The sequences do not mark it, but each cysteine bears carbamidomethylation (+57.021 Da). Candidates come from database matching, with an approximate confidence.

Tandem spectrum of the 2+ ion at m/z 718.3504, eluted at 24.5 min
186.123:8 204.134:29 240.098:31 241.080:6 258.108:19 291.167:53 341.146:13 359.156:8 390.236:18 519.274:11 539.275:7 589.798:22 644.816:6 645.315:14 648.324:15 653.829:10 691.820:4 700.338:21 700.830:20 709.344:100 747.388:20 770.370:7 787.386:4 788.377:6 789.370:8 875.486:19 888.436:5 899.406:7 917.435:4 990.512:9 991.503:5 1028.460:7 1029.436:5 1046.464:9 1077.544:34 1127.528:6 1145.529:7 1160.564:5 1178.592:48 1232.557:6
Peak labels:
| m/z | ion |
|---|---|
| 204.134 | y2 +GK |
| 291.167 | y3 +S |
| 390.236 | y4 +V |
| 519.274 | y5 +E |
| 648.324 | y6 +E |
| 747.388 | y7 +V |
| 875.486 | y8 +K |
| 990.512 | y9 +D |
| 1077.544 | y10 +S |
| 539.275 | y10++ |
| 1178.592 | y11 +T |
| 589.798 | y11++ |
| 653.829 | y12++ +Q |
| 258.108 | b2 +EQ |
| 359.156 | b3 +T |
| 788.377 | b7 |
| 1046.464 | b9 +EE |
| 1145.529 | b10 +V |
| 1232.557 | b11 +S |
| 186.123 | y2-H2O |
| 644.816 | y12-H2O++ |
| 645.315 | y12-NH3++ |
| 240.098 | b2-H2O |
| 241.080 | b2-NH3 |
| 341.146 | b3-H2O |
| 770.370 | b7-H2O |
| 899.406 | b8-H2O |
| 1028.460 | b9-H2O |
| 1029.436 | b9-NH3 |
| 1127.528 | b10-H2O |
| 709.344 | prec-H2O++ |
Call: EQTSDKVEEVSGK
Confidence: very strong, 99%
Precursor error: +1.7 ppm
Source protein: LEA2 (RvY_18279-1, A0A1D1WA76)
Location: 399-411
Taxon: Ramazzottius varieornatus
Measured neutral mass: 1434.686 Da
Order taken from the database: G12-K13

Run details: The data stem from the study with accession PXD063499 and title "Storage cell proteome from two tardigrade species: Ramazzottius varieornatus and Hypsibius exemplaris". The study covers Ramazzottius varieornatus and Hypsibius exemplaris. Experimental condition: material: storage cells; treatment: starved 48 h. Proteolysis was carried out with trypsin. Recorded with HCD fragmentation (instrument: Orbitrap Exploris 480).